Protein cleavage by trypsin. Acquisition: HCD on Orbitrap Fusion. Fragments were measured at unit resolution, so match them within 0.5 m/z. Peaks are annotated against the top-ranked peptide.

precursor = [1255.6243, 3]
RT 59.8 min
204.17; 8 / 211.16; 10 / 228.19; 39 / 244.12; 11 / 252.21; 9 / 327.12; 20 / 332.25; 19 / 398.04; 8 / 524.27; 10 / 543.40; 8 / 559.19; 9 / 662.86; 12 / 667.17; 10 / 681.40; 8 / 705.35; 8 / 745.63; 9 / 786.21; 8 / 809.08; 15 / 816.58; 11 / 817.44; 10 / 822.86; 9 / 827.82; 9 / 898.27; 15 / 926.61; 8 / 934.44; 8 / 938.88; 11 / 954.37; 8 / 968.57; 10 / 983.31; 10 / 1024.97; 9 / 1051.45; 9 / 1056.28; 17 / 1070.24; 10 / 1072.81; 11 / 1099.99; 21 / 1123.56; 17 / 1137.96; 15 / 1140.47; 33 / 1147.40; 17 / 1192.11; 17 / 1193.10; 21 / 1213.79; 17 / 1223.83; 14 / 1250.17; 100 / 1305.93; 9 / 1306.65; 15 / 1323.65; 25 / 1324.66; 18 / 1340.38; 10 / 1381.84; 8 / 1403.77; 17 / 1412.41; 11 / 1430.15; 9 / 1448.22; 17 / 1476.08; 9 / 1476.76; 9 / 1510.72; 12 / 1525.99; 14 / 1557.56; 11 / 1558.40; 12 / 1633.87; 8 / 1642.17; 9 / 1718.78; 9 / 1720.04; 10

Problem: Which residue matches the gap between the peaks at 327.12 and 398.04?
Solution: Difference 70.92, in line with alanine (A) (residue mass 71.04).

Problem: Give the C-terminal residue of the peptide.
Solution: The residue is lysine (K).

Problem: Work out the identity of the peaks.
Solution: 204.17 [y2+] | 211.16 [b2-NH3+] | 228.19 [b2+] | 327.12 [b3+] | 332.25 [y3+] | 398.04 [b4+] | 559.19 [y5+] | 745.63 [y7+] | 786.21 [a8+] | 816.58 [y8+] | 938.88 [b17++] | 1056.28 [b10+ or y29+++] | 1099.99 [y21++] | 1123.56 [y31+++] | 1140.47 [b21++] | 1305.93 [y24++] | 1306.65 [y13-NH3+] | 1323.65 [y13+] | 1324.66 [y13+ iso1] | 1381.84 [b13+] | 1412.41 [y26++] | 1476.08 [y27++] | 1510.72 [b28++] | 1525.99 [y28++] | 1720.04 [y32++]

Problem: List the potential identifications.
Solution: LNVASDDVKNVIIWGNHSSTQYPDASHASVNLQGK
Certainty: 0.99

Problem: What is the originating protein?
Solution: Malate dehydrogenase (mdh1.L, A0A8J0QHL7), residues 171 to 205 (not unique: other genes encoding it, 1).

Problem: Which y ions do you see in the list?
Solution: y2, y3, y5, y7, y8, y13, y21, y24, y26, y27, y28, y31 and y32.

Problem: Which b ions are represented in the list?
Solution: b2, b3, b4, b13, b17, b21 and b28.

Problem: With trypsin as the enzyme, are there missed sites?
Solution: Missed after K9; count 1.